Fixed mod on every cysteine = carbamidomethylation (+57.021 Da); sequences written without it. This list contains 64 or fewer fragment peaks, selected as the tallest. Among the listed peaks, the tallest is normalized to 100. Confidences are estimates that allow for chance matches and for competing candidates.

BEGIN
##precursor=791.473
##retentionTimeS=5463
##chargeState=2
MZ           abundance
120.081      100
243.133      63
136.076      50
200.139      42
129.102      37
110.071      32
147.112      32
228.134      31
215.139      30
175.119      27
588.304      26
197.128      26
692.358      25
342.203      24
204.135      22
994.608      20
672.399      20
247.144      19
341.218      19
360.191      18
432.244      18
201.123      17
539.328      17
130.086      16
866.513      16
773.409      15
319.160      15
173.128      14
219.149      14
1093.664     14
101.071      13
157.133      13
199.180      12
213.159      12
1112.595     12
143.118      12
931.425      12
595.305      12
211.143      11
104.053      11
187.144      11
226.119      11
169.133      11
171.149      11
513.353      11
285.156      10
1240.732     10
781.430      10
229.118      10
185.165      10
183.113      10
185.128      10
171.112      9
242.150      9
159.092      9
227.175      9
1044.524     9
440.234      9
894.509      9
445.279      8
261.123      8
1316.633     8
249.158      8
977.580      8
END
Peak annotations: 147.112 (y1 +K); 539.328 (y5); 994.608 (y9); 1093.664 (y10 +V); 1240.732 (y11 +F); 243.133 (b2 +IE); 342.203 (b3 +V); 129.102 (y1-H2O); 130.086 (y1-NH3); 200.139 (y2-H2O); 201.123 (y2-NH3); 977.580 (y9-NH3); 215.139 (a2); 101.071 (imm. Q); 110.071 (imm. H); 120.081 (imm. F)
Potential peptides:
1) IEVFVQTLLHLAAK, probability 90%
Molecular formula: C75H124N18O19
Matched intensity: 41%
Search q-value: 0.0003
From protein: Nuclear cap-binding protein subunit 1 (NCBP1, Q09161)
Protein's organism: Homo sapiens

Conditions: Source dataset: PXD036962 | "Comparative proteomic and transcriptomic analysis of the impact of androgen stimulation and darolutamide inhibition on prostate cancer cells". This one is from Homo sapiens. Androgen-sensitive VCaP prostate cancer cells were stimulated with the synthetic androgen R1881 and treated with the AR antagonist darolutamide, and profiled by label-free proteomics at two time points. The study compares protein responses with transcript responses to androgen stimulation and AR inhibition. Experimental condition: strain: VCaP; material: prostate cancer cell line. Peptides were generated by digestion with trypsin. Spectra were recorded on Q Exactive Plus using HCD fragmentation.